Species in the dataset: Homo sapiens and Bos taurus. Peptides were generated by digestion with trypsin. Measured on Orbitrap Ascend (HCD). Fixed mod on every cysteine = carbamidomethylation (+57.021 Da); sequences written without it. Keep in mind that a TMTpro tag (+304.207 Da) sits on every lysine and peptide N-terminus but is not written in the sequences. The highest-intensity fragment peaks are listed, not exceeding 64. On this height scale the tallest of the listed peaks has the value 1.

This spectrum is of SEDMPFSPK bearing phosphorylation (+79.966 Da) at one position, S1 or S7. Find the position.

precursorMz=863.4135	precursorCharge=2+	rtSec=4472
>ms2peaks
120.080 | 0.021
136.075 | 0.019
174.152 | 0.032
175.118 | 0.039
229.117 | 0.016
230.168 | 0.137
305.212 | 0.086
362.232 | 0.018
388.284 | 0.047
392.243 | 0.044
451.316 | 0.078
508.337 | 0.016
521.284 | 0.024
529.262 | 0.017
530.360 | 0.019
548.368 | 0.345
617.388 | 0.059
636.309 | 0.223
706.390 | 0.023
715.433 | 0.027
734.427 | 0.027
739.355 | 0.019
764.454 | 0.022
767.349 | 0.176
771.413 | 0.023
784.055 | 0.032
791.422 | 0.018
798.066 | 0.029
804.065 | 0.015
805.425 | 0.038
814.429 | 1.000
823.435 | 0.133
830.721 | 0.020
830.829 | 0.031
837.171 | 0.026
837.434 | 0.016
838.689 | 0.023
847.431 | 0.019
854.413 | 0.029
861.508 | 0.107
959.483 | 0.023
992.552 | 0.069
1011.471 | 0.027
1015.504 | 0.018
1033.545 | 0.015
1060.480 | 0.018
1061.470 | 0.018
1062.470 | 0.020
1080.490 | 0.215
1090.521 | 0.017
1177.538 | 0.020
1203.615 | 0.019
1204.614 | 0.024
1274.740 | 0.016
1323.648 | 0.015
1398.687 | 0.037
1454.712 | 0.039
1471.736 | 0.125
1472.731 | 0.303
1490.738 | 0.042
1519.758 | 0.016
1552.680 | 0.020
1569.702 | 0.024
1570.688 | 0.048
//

A modification at S7 accounts for b1 at 392.243, b3 at 636.309 and b4 at 767.349, whereas one at S1 does not. The modification is on S7: SEDMPFS(+79.97)PK.

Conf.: almost certain
What each peak is: y1 at 451.316, y2 at 548.368, y5 at 959.483, y6 at 1090.521, b1 at 392.243, b2 at 521.284, b3 at 636.309, b4 at 767.349, b6 at 1011.471, y2-H2O at 530.360, y3-H3PO4 at 617.388, y4-H3PO4 at 764.454, y5-H3PO4 at 861.508, y6-H3PO4 at 992.552, b7-H3PO4 at 1080.490, b8-H3PO4 at 1177.538, a4 at 739.355, parent-H3PO4^2 at 814.429, parent-H2O^2 at 854.413, imm. F at 120.080, whole tag at 305.212